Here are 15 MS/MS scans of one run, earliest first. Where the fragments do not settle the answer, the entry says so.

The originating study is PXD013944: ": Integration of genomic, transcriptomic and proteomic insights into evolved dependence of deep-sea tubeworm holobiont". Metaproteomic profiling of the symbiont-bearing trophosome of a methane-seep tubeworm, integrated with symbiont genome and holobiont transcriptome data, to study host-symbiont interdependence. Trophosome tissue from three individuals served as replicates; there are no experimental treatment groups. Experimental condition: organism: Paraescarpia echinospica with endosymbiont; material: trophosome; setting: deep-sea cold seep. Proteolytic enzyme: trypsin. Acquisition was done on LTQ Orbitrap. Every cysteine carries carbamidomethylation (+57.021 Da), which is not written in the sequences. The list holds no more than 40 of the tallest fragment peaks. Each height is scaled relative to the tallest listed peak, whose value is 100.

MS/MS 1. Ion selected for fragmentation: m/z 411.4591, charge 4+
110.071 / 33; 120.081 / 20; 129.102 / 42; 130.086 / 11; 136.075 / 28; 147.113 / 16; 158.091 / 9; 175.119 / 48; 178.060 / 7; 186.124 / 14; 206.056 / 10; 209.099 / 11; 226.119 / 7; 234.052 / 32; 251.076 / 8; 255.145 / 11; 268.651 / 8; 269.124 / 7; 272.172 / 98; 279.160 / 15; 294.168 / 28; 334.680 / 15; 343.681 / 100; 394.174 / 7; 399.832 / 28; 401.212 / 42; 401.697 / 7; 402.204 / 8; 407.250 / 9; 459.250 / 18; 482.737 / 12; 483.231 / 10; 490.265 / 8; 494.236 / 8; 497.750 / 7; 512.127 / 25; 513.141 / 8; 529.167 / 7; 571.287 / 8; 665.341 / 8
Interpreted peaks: 175.119 y1, 272.172 y2, 294.168 b2, 407.250 b3, 268.651 b4++, 665.341 b5, 497.750 b8++, 158.091 y1-NH3, 255.145 y2-NH3, 110.071 imm H, 120.081 imm F
Hits:
1) RHLEENKSNFDPR via the M+1 peak (confidence 0.99)
Bonds covered: 7 of 12

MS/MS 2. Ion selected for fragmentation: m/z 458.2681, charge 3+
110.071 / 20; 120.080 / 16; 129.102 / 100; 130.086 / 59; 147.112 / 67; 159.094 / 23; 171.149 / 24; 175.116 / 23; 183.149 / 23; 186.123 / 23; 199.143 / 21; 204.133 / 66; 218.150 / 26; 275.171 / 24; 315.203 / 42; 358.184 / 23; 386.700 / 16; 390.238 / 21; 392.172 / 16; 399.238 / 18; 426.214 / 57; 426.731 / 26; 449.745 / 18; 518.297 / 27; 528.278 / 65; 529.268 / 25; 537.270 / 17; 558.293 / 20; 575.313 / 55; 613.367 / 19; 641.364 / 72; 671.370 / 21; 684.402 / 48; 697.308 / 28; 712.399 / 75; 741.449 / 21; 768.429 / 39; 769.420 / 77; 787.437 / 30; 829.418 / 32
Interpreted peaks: 147.112 y1, 218.150 y2, 390.238 y4, 518.297 y6, 575.313 y7, 129.102 y1-H2O, 130.086 y1-NH3, 558.293 y7-NH3, 386.700 y10-H2O++, 829.418 y11-H2O
Hits:
1) KVVVVGGGTGGATAAK via the M+1 peak (confidence 0.85)
2) none of these (confidence 0.15)
Bonds covered: 5 of 15

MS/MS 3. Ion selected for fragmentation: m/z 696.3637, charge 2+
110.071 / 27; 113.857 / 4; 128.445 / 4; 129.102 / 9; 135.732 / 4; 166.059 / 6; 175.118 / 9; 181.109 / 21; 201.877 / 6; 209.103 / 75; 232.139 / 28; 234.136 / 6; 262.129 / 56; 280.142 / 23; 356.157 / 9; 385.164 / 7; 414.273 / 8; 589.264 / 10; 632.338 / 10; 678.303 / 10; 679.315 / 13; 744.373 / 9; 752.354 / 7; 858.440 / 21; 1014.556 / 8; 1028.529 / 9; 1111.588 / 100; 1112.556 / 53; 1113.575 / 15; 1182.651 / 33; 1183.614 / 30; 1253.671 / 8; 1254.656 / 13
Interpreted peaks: 175.118 y1, 232.139 y2, 589.264 y6, 858.440 y9, 1111.588 y12, 1253.671 y14, 209.103 b2, 280.142 b3, 262.129 b3-H2O, 181.109 a2, 110.071 imm H
Hits:
1) HAAPGVGVINAGDGR via the M+1 peak (confidence 0.99)
Bonds covered: 7 of 14

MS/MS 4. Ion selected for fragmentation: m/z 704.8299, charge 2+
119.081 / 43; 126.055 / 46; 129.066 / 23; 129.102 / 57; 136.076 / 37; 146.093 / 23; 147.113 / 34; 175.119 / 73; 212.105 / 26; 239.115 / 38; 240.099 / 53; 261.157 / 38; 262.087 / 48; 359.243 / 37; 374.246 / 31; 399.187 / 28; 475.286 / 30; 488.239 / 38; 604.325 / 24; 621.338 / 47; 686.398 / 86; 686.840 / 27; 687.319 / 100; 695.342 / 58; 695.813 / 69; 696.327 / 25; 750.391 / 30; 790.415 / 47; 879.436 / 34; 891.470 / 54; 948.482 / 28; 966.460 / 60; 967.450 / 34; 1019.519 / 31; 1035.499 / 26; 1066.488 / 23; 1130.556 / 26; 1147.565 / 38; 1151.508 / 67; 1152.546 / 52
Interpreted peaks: 175.119 y1, 359.243 y3, 621.338 y5, 750.391 y6, 879.436 y7, 966.460 y8, 604.325 y5-NH3, 239.115 b2-H2O, 240.099 b2-NH3, 695.342 prec-H2O++, 695.813 prec-NH3++
Hits:
1) QQGQSEEFDAIR via the M+1 peak (confidence 0.99)
Bonds covered: 6 of 11

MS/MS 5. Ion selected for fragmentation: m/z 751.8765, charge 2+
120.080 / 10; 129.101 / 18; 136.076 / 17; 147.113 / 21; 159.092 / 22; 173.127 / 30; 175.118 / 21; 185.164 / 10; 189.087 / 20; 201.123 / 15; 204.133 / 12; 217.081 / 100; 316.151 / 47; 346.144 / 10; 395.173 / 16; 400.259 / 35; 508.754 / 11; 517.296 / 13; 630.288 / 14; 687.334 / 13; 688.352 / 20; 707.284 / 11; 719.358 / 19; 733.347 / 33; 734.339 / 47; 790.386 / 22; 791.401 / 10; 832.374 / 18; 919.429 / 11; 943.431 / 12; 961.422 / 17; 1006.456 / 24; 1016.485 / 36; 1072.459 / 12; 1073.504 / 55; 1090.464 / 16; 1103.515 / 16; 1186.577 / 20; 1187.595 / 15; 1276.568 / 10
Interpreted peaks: 147.113 y1, 517.296 y4, 719.358 y6, 790.386 y7, 919.429 y8, 1016.485 y9, 508.754 y9++, 1073.504 y10, 1186.577 y11, 217.081 b2, 316.151 b3, 129.101 y1-H2O, 189.087 a2
Hits:
1) SEVLGPEASDQEIK via the M+1 peak (confidence 0.99)
Bonds covered: 9 of 13

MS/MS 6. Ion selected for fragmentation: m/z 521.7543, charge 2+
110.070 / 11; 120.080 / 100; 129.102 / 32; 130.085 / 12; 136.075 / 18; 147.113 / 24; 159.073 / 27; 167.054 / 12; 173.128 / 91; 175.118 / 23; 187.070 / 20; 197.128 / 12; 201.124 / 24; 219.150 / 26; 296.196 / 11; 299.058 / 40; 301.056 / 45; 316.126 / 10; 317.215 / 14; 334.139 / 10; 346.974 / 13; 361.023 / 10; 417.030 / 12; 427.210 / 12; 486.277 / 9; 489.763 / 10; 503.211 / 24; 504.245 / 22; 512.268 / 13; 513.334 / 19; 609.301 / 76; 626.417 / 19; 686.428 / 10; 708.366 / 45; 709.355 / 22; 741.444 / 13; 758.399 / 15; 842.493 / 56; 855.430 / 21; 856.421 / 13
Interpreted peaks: 147.113 y1, 609.301 y5, 708.366 y6, 855.430 y7, 187.070 b2, 334.139 b3, 129.102 y1-H2O, 130.085 y1-NH3, 316.126 b3-H2O, 120.080 imm F
Hits:
1) DAFVSNNFK via the M+1 peak (confidence 0.98)
Bonds covered: 4 of 8

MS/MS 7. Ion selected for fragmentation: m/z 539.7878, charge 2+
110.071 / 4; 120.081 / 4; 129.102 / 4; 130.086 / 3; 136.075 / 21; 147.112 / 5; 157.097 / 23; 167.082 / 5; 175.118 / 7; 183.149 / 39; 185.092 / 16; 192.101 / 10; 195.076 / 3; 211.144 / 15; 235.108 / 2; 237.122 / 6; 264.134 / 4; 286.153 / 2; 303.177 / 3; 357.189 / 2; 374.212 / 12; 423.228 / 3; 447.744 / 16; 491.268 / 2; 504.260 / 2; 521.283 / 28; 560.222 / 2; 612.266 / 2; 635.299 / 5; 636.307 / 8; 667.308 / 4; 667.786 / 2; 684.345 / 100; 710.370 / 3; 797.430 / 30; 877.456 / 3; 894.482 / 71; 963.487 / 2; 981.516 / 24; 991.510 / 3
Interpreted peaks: 175.118 y1, 303.177 y2, 374.212 y3, 521.283 y4, 684.345 y5, 797.430 y6, 894.482 y7, 447.744 y7++, 981.516 y8, 185.092 b2, 286.153 y2-NH3, 357.189 y3-NH3, 504.260 y4-NH3, 877.456 y7-NH3, 167.082 b2-H2O, 264.134 b3-H2O, 157.097 a2, 183.149 int. PI-CO, 211.144 int. PI, 120.081 imm F, 136.075 imm Y
Hits:
1) PSPIYFAQR (confidence 0.99)
Bonds covered: 8 of 8

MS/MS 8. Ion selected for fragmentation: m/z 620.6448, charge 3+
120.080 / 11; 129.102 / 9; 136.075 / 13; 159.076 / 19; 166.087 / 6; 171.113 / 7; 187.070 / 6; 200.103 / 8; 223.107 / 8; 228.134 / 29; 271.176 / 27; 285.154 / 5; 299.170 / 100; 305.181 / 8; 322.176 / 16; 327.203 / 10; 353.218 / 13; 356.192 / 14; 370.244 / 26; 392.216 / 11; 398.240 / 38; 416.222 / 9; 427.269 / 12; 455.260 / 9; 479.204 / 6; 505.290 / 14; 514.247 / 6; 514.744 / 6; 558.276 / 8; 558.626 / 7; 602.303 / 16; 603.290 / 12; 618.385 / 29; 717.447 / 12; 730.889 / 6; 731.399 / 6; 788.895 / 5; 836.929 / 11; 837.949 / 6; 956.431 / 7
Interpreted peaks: 305.181 y3, 392.216 y4, 505.290 y5, 618.385 y6, 717.447 y7, 730.889 y13++, 836.929 y15++, 187.070 b2, 129.102 y1-H2O, 159.076 a2, 120.080 imm F
Hits:
1) DAPDHSKEDFVLLSGTK via the M+1 peak (confidence 0.90)
Bonds covered: 7 of 16

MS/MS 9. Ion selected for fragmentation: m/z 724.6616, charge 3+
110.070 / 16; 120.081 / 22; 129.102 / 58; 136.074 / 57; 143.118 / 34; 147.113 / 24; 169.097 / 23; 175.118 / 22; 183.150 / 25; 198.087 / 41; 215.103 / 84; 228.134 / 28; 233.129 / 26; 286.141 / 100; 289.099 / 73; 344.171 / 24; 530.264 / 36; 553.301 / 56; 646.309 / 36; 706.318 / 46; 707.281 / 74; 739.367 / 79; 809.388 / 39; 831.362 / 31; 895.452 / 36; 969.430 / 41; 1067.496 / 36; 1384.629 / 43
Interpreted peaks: 147.113 y1, 553.301 y4, 739.367 y6, 895.452 y8, 1067.496 y10, 215.103 b2, 286.141 b3, 129.102 y1-H2O, 969.430 y19-H2O++, 228.134 int. AVG, 289.099 int. GCA, 136.074 imm Y
Hits:
1) VDAVGCALDSDGDGVADYKDK via the M+2 peak (confidence 0.90)
Bonds covered: 7 of 20

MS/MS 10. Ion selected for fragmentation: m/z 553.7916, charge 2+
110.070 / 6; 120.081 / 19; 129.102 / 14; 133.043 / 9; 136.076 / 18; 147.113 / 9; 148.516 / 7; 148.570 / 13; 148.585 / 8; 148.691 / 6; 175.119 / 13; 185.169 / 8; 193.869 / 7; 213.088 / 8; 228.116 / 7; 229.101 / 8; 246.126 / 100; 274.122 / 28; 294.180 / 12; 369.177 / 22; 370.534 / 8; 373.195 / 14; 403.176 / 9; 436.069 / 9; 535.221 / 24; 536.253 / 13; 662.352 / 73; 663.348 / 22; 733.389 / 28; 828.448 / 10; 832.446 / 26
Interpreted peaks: 147.113 y1, 294.180 y2, 662.352 y6, 733.389 y7, 832.446 y8, 274.122 b2, 373.195 b3, 129.102 y1-H2O, 133.043 a1, 246.126 a2, 369.177 int. PGVD, 120.081 imm F
Hits:
1) CIVAPGVDFK via the M+1 peak (confidence 0.99)
Bonds covered: 5 of 9

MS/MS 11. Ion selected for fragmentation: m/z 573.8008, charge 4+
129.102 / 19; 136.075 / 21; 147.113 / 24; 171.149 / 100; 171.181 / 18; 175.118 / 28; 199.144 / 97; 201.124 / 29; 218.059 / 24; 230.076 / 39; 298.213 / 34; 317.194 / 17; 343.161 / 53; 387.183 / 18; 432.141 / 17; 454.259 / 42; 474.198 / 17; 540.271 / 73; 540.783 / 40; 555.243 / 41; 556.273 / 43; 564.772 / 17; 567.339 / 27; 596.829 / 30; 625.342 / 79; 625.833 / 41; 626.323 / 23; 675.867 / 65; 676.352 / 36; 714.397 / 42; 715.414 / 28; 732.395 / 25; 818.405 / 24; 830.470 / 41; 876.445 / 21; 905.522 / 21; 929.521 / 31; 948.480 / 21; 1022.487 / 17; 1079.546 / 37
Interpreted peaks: 175.118 y1, 317.194 y3, 454.259 y4, 567.339 y5, 714.397 y6, 1079.546 y10, 540.271 y10++, 596.829 y11++, 625.342 y12++, 675.867 y13++, 732.395 y14++, 818.405 y16++, 199.144 b2, 298.213 b3, 948.480 y8-NH3, 171.149 a2, 230.076 int. GDG
Hits:
1) VVVVSGDGDLTGIGGNHFIHAAR via the M+1 peak (confidence 0.99)
Bonds covered: 13 of 22

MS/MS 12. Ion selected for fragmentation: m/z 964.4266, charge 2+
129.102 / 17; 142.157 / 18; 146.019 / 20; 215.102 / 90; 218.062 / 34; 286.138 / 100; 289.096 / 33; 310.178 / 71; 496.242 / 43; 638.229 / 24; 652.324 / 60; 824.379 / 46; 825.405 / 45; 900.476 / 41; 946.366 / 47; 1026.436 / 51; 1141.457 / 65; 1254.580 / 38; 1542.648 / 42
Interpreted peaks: 310.178 y2, 496.242 y4, 652.324 y6, 824.379 y8, 1026.436 y10, 1141.457 y11, 1542.648 y15, 215.102 b2, 286.138 b3, 129.102 y1-H2O, 289.096 int. GCA
Hits:
1) VDAVGCALDSDGDGVADYK via the M+1 peak (confidence 0.99)
Bonds covered: 9 of 18

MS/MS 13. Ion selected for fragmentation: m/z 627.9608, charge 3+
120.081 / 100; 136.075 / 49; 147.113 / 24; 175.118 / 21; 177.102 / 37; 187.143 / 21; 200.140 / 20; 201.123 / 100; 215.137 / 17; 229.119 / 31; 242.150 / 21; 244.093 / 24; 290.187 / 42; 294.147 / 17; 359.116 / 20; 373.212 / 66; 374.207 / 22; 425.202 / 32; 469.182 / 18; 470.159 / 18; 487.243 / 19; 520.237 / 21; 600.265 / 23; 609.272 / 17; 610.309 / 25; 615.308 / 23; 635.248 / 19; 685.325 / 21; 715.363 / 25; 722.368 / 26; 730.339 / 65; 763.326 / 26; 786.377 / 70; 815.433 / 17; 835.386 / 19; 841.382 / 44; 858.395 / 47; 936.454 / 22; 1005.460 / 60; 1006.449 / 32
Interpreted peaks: 147.113 y1, 373.212 y3, 487.243 y4, 615.308 y5, 730.339 y6, 858.395 y7, 1005.460 y8, 242.150 b2, 600.265 b6, 763.326 b7, 841.382 y7-NH3, 1006.449 b9-NH3, 244.093 int. QD, 120.081 imm F, 136.075 imm Y
Hits:
1) IQDAGDYLFQDQNPEK via the M+1 peak (confidence 0.99)
Bonds covered: 10 of 15

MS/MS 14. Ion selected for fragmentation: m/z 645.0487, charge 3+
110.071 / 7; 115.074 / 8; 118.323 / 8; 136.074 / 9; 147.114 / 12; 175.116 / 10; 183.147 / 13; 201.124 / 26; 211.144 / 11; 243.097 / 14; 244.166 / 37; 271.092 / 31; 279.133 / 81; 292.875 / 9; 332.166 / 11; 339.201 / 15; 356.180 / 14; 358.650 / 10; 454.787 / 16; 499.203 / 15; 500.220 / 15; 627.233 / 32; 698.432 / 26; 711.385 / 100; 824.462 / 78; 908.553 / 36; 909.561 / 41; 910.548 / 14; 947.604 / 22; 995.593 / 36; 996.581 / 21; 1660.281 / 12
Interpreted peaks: 147.114 y1, 244.166 y2, 698.432 y6, 908.553 y8, 454.787 y8++, 995.593 y9, 711.385 b7, 824.462 b8, 201.124 int. IS, 211.144 int. PL, 909.561 y8 iso1
Hits:
1) RLGAPSELISPLVQNLPK via the M+1 peak (confidence 0.90)
Bonds covered: 7 of 17

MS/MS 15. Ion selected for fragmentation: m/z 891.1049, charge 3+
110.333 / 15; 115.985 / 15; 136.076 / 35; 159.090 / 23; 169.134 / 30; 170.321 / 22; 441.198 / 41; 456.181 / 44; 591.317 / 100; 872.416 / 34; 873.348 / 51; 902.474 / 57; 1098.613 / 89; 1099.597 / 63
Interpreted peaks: 902.474 y8, 1098.613 y10, 591.317 b5, 441.198 int. PVDE, 136.076 imm Y
Hits:
1) IINSYGGDM(ox)GQTYGVPVDEIVEGIK via the M+1 peak (confidence 0.60)
2) none of these (confidence 0.40)